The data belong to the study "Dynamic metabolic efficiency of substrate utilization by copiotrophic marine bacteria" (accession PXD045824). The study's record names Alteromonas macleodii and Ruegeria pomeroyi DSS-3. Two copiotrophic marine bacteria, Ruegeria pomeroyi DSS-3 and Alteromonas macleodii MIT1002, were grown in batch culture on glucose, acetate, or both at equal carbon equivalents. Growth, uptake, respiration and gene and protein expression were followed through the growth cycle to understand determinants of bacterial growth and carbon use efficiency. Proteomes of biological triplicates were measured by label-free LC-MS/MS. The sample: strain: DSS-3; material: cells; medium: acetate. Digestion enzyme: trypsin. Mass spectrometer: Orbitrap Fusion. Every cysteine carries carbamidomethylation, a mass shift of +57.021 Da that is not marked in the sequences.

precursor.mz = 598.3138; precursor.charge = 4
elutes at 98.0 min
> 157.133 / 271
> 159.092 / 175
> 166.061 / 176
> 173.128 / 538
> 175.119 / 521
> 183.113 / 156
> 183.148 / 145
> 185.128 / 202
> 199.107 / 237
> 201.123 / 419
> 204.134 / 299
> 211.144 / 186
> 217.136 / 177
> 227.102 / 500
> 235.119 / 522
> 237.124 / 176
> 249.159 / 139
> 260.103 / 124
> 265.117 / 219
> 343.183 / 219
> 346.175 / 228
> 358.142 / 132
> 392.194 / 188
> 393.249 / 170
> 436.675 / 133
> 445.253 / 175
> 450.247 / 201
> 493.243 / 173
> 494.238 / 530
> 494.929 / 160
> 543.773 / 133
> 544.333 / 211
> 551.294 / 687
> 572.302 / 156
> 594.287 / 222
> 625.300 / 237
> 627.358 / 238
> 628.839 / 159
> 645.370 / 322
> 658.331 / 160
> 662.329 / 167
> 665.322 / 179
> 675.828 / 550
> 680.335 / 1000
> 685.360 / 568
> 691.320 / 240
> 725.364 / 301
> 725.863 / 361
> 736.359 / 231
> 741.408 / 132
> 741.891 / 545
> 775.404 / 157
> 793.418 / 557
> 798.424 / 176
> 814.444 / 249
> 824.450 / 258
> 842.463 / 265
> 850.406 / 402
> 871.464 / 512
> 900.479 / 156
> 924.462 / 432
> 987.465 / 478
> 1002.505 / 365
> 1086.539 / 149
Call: LAKLEGETVVTYVHNAATTGMGK [secure, 99%]
Mods: none; Chemical formula: C104H172N28O34S; Theoretical neutral mass: 2389.2311 Da; Precursor error: -2.1 ppm; Share of listed intensity explained: 30%; Backbone bonds with an ion: 15 of 22; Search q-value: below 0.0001; Protein match: Elongation factor Ts (tsf, Q5LRZ5); Location: 138-160; Protein's organism: Ruegeria pomeroyi; Neutral mass: 2389.226 Da; Order not shown by the fragments: L1-A2, K3-E7, G20-M21, G22-K23
Annotation: 675.828 y13^2+ | 494.238 y10^2+ | 987.465 y10 | 850.406 y9 | 725.863 y14^2+ isotope | 725.364 y14^2+ | 204.134 y2 | 157.133 a2 | 842.463 b8 | 824.450 b8-18 | 625.300 y12^2+ | 736.359 y8 | 594.287 y6 | 185.128 b2 | 392.194 y4 | 665.322 y7 | 493.243 y5 | 1086.539 y11 | 543.773 y11^2+ | 741.408 b7
Another precursor seems to contribute: PHPLVTPEMIETFQR [z=3] - 175.119 y1 | 235.119 b2 | 445.253 b4 | 450.247 y3 | 551.294 y4 | 645.370 b6 | 680.335 y5 | 793.418 y6 | 871.464 b8 | 924.462 y7 | 1002.505 b9